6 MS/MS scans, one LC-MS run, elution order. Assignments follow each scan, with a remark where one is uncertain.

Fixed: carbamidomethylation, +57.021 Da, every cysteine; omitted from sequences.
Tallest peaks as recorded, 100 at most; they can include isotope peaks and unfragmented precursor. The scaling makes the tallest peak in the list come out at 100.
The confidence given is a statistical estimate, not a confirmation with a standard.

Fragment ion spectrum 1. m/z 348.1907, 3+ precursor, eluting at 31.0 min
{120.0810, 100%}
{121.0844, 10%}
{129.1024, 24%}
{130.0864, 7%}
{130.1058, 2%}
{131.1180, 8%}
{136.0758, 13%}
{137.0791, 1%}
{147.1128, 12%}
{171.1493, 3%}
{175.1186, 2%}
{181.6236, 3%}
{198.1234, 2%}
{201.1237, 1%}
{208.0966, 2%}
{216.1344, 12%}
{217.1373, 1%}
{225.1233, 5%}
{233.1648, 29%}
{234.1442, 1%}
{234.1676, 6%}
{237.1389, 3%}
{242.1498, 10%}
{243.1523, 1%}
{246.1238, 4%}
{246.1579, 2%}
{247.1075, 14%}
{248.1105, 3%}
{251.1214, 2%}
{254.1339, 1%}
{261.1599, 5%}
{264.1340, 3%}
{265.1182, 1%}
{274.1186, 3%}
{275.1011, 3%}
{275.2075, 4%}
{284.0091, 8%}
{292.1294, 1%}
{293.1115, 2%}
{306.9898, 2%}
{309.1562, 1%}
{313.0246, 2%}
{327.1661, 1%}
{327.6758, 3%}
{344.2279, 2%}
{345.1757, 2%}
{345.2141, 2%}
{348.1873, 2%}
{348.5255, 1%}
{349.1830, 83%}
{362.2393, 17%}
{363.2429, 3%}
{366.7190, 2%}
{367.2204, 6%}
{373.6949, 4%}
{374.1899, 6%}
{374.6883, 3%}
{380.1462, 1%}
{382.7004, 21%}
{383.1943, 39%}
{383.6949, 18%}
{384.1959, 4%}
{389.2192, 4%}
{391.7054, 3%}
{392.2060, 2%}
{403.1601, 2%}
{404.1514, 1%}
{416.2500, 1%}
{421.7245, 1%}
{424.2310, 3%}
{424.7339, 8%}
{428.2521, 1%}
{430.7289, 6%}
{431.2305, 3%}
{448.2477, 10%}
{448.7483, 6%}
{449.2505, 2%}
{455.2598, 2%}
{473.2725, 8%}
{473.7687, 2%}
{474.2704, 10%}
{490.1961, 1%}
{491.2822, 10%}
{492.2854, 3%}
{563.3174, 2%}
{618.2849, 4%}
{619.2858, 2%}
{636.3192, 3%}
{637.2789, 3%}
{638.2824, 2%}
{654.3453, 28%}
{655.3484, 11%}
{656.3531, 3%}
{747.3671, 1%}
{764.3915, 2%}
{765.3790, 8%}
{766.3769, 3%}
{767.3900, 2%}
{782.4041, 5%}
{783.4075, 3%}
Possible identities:
- FLQYESKK | 0.99
Mods: none
Calculated mass: 1041.5495 Da
Fragment matches: 147.1128 y1+, 275.2075 y2+, 362.2393 y3+, 181.6236 y3++, 491.2822 y4+, 654.3453 y5+, 327.6758 y5++, 782.4041 y6+, 391.7054 y6++, 448.2477 y7++, 261.1599 b2+, 389.2192 b3+, 129.1024 y1-H2O+, 130.0864 y1-NH3+, 344.2279 y3-H2O+, 345.2141 y3-NH3+, 473.2725 y4-H2O+, 237.1389 y4-H2O++, 764.3915 y6-H2O+, 765.3790 y6-NH3+, 382.7004 y6-H2O++, 383.1943 y6-NH3++, 233.1648 a2+, 348.1873 precursor+++, 198.1234 internal-SK-H2O, 216.1344 internal-SK, 242.1498 internal-LQ, 264.1340 internal-QY-CO, 265.1182 internal-YE-CO, 275.1011 internal-YE-H2O, 292.1294 internal-QY, 293.1115 internal-YE, 327.1661 internal-ESK-H2O, 345.1757 internal-ESK, 380.1462 internal-YES, 120.0810 immonium F, 136.0758 immonium Y, 121.0844 immonium F 13C, 130.1058 y1-H2O+ 13C, 137.0791 immonium Y 13C, 217.1373 internal-SK 13C, 234.1676 a2+ 13C, 243.1523 internal-LQ 13C, 348.5255 precursor+++ 13C, 363.2429 y3+ 13C, 383.6949 y6-NH3++ 13C, 384.1959 y6-NH3++ 13C2, 392.2060 y6++ 13C, 448.7483 y7++ 13C, 449.2505 y7++ 13C2, 492.2854 y4+ 13C, 655.3484 y5+ 13C, 656.3531 y5+ 13C2, 766.3769 y6-NH3+ 13C, 783.4075 y6+ 13C

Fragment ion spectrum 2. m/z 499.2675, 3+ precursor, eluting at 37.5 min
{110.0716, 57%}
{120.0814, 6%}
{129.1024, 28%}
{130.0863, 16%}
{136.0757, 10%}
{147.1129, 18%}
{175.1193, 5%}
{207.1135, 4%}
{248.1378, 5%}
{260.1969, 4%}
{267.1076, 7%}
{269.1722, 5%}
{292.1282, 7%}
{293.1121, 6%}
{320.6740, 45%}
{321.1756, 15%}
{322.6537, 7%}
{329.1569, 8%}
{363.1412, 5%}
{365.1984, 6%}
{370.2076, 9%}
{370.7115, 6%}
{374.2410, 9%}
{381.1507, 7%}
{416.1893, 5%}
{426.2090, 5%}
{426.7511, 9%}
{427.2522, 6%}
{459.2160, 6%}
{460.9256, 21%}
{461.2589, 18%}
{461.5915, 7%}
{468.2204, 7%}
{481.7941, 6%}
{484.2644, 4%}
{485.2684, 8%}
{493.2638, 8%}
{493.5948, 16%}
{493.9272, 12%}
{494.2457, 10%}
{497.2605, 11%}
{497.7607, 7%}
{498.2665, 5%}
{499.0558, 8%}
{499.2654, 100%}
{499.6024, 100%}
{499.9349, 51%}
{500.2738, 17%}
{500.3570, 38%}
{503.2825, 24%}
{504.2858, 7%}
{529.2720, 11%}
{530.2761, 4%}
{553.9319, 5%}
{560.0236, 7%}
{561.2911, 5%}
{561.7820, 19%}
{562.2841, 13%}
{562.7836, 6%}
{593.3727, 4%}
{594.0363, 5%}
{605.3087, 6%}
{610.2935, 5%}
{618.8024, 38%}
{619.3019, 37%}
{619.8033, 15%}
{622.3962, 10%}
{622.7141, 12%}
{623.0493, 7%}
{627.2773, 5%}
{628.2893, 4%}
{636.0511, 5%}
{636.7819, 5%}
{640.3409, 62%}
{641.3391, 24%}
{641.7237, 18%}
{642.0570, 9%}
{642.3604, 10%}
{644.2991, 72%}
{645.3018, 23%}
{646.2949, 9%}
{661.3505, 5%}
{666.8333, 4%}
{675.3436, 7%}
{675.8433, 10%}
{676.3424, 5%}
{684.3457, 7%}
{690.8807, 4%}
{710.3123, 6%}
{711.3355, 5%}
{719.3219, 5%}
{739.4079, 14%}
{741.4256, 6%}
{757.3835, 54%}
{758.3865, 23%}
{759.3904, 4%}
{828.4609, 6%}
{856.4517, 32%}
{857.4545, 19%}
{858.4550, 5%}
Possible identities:
- N(deam)GSRLDIVHENLK | 0.99
Mods: deamidation on N1
Calculated mass: 1494.7791 Da
Fragment matches: 147.1129 y1+, 260.1969 y2+, 374.2410 y3+, 503.2825 y4+, 640.3409 y5+, 320.6740 y5++, 739.4079 y6+, 370.2076 y6++, 426.7511 y7++, 484.2644 y8++, 690.8807 y12++, 460.9256 y12+++, 416.1893 b4+, 529.2720 b5+, 644.2991 b6+, 322.6537 b6++, 757.3835 b7+, 856.4517 b8+, 497.2605 b9++, 561.7820 b10++, 618.8024 b11++, 675.3436 b12++, 129.1024 y1-H2O+, 130.0863 y1-NH3+, 485.2684 y4-H2O+, 627.2773 b6-NH3+, 610.2935 b11-NH3++, 666.8333 b12-NH3++, 828.4609 a8+, 493.2638 precursor-H2O+++, 493.5948 precursor-NH3+++, 499.2654 precursor+++, 267.1076 internal-HE, 363.1412 internal-HEN-H2O, 381.1507 internal-HEN, 110.0716 immonium H, 321.1756 y5++ 13C, 370.7115 y6++ 13C, 427.2522 y7++ 13C, 461.2589 y12+++ 13C, 461.5915 y12+++ 13C2, 493.9272 precursor-NH3+++ 13C, 497.7607 b9++ 13C, 498.2665 b9++ 13C2, 499.6024 precursor+++ 13C, 499.9349 precursor+++ 13C2, 500.2738 precursor+++ 13C3, 504.2858 y4+ 13C, 530.2761 b5+ 13C, 562.2841 b10++ 13C, 562.7836 b10++ 13C2, 619.3019 b11++ 13C, 619.8033 b11++ 13C2, 641.3391 y5+ 13C, 645.3018 b6+ 13C, 675.8433 b12++ 13C, 676.3424 b12++ 13C2, 758.3865 b7+ 13C, 759.3904 b7+ 13C2, 857.4545 b8+ 13C, 858.4550 b8+ 13C2

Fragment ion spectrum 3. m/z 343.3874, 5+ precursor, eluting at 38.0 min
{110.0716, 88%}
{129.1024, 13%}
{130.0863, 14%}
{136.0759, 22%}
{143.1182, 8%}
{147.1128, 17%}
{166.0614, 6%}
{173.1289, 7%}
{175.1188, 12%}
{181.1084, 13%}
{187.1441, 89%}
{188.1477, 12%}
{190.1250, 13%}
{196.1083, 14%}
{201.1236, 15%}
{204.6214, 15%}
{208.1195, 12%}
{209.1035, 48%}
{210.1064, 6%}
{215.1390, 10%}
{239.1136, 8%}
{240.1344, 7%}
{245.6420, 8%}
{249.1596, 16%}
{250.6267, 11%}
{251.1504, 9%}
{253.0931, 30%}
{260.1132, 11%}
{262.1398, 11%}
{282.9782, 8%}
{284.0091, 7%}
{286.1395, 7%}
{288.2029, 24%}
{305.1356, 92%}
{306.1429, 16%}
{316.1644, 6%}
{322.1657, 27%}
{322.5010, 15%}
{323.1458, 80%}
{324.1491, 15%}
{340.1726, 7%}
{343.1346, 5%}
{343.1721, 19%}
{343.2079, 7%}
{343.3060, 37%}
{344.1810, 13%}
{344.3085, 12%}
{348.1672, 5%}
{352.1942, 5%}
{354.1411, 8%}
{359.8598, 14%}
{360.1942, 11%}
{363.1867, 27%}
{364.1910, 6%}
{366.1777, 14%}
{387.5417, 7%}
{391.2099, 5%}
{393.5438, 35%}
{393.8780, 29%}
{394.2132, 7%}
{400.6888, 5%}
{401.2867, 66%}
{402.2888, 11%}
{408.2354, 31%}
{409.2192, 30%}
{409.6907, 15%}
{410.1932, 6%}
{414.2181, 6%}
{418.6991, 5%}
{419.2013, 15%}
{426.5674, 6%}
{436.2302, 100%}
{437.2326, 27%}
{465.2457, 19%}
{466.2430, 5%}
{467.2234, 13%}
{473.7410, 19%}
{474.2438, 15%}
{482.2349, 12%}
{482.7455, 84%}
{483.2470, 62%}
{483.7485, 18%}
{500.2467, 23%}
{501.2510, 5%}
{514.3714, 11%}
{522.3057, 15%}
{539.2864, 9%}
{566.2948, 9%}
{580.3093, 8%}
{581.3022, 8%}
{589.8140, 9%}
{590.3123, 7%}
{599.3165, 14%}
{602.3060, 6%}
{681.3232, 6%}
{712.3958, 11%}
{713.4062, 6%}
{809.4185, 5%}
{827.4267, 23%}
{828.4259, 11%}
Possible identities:
- HANIVTLHDIVHTDK | 0.99
Mods: none
Calculated mass: 1711.9006 Da
Fragment matches: 147.1128 y1+, 262.1398 y2+, 363.1867 y3+, 500.2467 y4+, 250.6267 y4++, 599.3165 y5+, 712.3958 y6+, 827.4267 y7+, 414.2181 y7++, 482.7455 y8++, 322.1657 y8+++, 539.2864 y9++, 359.8598 y9+++, 589.8140 y10++, 393.5438 y10+++, 426.5674 y11+++, 209.1035 b2+, 323.1458 b3+, 436.2302 b4+, 129.1024 y1-H2O+, 130.0863 y1-NH3+, 482.2349 y4-H2O+, 581.3022 y5-H2O+, 809.4185 y7-H2O+, 473.7410 y8-H2O++, 305.1356 b3-H2O+, 419.2013 b4-NH3+, 181.1084 a2+, 408.2354 a4+, 173.1289 internal-VT-CO, 187.1441 internal-TL-CO, 201.1236 internal-VT, 215.1390 internal-TL, 239.1136 internal-HT, 251.1504 internal-LH, 253.0931 internal-HD, 354.1411 internal-HTD, 366.1777 internal-LHD, 465.2457 internal-HDIV, 467.2234 internal-TLHD, 110.0716 immonium H, 188.1477 internal-TL-CO 13C, 210.1064 b2+ 13C, 322.5010 y8+++ 13C, 324.1491 b3+ 13C, 360.1942 y9+++ 13C, 364.1910 y3+ 13C, 393.8780 y10+++ 13C, 394.2132 y10+++ 13C2, 437.2326 b4+ 13C, 474.2438 y8-H2O++ 13C, 483.2470 y8++ 13C, 483.7485 y8++ 13C2, 501.2510 y4+ 13C, 590.3123 y10++ 13C, 828.4259 y7+ 13C

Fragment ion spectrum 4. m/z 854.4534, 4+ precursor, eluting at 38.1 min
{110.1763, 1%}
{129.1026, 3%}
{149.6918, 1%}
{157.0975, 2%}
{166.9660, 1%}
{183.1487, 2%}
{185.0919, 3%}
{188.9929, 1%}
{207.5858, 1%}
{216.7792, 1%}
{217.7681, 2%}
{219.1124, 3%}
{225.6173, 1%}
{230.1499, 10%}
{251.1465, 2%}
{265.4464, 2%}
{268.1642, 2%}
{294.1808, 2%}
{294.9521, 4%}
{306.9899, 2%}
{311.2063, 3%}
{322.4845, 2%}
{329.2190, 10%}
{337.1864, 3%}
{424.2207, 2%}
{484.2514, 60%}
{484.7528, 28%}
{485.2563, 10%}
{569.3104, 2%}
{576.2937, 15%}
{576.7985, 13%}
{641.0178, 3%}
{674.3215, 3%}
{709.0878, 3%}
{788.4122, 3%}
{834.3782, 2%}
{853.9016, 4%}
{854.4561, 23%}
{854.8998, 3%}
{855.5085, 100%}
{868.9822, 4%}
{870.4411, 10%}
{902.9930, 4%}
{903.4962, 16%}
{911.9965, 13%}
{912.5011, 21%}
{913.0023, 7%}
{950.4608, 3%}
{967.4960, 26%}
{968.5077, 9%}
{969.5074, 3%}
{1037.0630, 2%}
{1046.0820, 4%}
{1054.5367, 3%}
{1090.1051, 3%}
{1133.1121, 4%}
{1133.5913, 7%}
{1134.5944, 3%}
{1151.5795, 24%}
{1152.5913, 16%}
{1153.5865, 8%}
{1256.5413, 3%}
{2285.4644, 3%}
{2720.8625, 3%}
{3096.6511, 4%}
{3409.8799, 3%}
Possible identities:
- TKVPEVTKPSLSQPTAASPIGSSPSPPVNGGNNAK | 0.60
Fragment matches: 674.3215 y7+, 870.4411 y9+, 967.4960 y10+, 484.2514 y10++, 1054.5367 y11+, 1151.5795 y12+, 576.2937 y12++, 230.1499 b2+, 329.2190 b3+, 911.9965 b18++, 129.1026 y1-H2O+, 950.4608 y10-NH3+, 311.2063 b3-H2O+, 902.9930 b18-H2O++, 1037.0630 b21-NH3++, 854.4561 precursor++++, 157.0975 internal-PS-CO, 185.0919 internal-PS, 268.1642 internal-PIG, 294.1808 internal-PPV, 484.7528 y10++ 13C, 485.2563 y10++ 13C2, 576.7985 y12++ 13C, 912.5011 b18++ 13C, 913.0023 b18++ 13C2, 968.5077 y10+ 13C, 969.5074 y10+ 13C2, 1152.5913 y12+ 13C, 1153.5865 y12+ 13C2

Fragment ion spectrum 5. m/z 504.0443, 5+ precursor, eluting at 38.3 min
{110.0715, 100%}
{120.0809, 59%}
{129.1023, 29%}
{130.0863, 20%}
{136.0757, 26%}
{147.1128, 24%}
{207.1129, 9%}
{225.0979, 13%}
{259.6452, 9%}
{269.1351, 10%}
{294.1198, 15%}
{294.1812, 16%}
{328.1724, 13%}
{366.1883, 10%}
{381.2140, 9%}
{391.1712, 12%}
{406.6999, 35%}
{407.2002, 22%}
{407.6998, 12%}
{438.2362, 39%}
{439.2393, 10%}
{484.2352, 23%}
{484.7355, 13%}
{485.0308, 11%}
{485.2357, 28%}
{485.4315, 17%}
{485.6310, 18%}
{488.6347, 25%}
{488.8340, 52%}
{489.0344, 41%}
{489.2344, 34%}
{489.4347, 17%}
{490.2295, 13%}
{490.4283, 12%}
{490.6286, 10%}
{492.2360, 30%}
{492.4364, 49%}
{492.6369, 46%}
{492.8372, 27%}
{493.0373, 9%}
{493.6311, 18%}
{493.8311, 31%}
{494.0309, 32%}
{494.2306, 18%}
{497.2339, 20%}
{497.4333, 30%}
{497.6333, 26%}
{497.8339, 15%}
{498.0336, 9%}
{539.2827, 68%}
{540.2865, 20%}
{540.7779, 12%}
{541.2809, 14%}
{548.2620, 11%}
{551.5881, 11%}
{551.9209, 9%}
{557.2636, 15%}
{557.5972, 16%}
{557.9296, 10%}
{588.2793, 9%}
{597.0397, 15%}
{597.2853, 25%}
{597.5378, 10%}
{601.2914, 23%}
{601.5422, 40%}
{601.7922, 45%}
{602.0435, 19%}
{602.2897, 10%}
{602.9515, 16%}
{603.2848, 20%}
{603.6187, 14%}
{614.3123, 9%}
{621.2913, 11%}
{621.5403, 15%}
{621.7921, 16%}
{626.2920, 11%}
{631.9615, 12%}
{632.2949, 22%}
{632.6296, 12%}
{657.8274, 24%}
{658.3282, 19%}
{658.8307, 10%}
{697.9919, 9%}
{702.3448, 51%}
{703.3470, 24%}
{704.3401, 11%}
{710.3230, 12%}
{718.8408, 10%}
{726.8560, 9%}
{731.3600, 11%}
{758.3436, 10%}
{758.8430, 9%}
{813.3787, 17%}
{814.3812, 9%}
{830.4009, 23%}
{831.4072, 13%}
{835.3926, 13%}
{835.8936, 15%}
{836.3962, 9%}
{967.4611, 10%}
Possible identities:
- NGRPPTSHSMHSFLHQYTGSFK | 0.99
Mods: none
Calculated mass: 2515.1815 Da
Fragment matches: 147.1128 y1+, 294.1812 y2+, 381.2140 y3+, 438.2362 y4+, 539.2827 y5+, 702.3448 y6+, 830.4009 y7+, 967.4611 y8+, 484.2352 y8++, 540.7779 y9++, 614.3123 y10++, 657.8274 y11++, 835.3926 y14++, 557.2636 y14+++, 602.9515 y15+++, 631.9615 y16+++, 697.9919 y18+++, 328.1724 b3+, 129.1023 y1-H2O+, 130.0863 y1-NH3+, 813.3787 y7-NH3+, 406.6999 y7-H2O++, 110.0715 immonium H, 120.0809 immonium F, 136.0757 immonium Y, 407.2002 y7-H2O++ 13C, 407.6998 y7-H2O++ 13C2, 439.2393 y4+ 13C, 484.7355 y8++ 13C, 540.2865 y5+ 13C, 541.2809 y9++ 13C, 557.5972 y14+++ 13C, 557.9296 y14+++ 13C2, 603.2848 y15+++ 13C, 603.6187 y15+++ 13C2, 632.2949 y16+++ 13C, 632.6296 y16+++ 13C2, 658.3282 y11++ 13C, 658.8307 y11++ 13C2, 703.3470 y6+ 13C, 814.3812 y7-NH3+ 13C, 831.4072 y7+ 13C, 835.8936 y14++ 13C, 836.3962 y14++ 13C2

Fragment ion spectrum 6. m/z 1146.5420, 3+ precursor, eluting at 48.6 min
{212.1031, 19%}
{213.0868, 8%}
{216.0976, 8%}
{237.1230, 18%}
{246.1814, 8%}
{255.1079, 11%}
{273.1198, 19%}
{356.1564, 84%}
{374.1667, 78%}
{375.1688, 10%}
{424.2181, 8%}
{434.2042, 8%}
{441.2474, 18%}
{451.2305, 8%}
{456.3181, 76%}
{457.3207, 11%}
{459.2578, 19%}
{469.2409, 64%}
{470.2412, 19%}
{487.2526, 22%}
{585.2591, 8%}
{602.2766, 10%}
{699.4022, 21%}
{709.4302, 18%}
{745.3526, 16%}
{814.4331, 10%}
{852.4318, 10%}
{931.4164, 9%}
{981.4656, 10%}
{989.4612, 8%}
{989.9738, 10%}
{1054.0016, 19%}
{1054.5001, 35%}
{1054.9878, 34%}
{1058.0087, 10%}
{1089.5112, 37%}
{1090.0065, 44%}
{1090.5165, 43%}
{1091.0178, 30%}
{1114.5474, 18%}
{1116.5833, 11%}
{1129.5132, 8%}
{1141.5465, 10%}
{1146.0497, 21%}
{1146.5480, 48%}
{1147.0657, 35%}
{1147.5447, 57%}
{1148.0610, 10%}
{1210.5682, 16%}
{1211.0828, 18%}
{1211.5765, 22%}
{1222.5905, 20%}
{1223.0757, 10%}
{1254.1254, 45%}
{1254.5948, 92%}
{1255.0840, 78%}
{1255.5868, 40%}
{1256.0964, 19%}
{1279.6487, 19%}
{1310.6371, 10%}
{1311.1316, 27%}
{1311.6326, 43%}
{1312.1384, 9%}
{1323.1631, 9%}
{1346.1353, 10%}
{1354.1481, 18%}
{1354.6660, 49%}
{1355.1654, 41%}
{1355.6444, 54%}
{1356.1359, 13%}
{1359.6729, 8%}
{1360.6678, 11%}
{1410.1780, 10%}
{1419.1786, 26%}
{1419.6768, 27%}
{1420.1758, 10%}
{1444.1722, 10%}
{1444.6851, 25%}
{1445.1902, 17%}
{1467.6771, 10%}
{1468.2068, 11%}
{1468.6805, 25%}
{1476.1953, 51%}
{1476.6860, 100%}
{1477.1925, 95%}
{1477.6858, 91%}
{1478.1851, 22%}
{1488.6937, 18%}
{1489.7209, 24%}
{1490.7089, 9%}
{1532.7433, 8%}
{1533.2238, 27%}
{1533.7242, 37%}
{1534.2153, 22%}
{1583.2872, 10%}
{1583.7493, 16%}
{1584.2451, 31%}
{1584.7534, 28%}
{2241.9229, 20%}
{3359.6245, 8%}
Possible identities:
- GSQTIDESLSELAEQM(ox)TIEENSSKDNEPIVK | 0.99
Mods: oxidation on M16
Calculated mass: 3436.6039 Da
Fragment matches: 246.1814 y2+, 456.3181 y4+, 699.4022 y6+, 814.4331 y7+, 1116.5833 y10+, 1359.6729 y12+, 1488.6937 y13+, 989.4612 y17++, 1054.0016 y18++, 1089.5112 y19++, 1210.5682 y21++, 1310.6371 y23++, 1354.1481 y24++, 1476.1953 y26++, 1532.7433 y27++, 273.1198 b3+, 374.1667 b4+, 487.2526 b5+, 602.2766 b6+, 1410.1780 y25-NH3++, 1467.6771 y26-NH3++, 255.1079 b3-H2O+, 356.1564 b4-H2O+, 469.2409 b5-H2O+, 585.2591 b6-NH3+, 1129.5132 b11-H2O+, 459.2578 a5+, 1146.5480 precursor+++, 375.1688 b4+ 13C, 457.3207 y4+ 13C, 470.2412 b5-H2O+ 13C, 1054.5001 y18++ 13C, 1090.0065 y19++ 13C, 1090.5165 y19++ 13C2, 1091.0178 y19++ 13C3, 1311.1316 y23++ 13C, 1311.6326 y23++ 13C2, 1312.1384 y23++ 13C3, 1360.6678 y12+ 13C, 1476.6860 y26++ 13C, 1477.1925 y26++ 13C2, 1477.6858 y26++ 13C3

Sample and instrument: The sample is from Homo sapiens. Cleaved with trypsin. Fragmentation = HCD.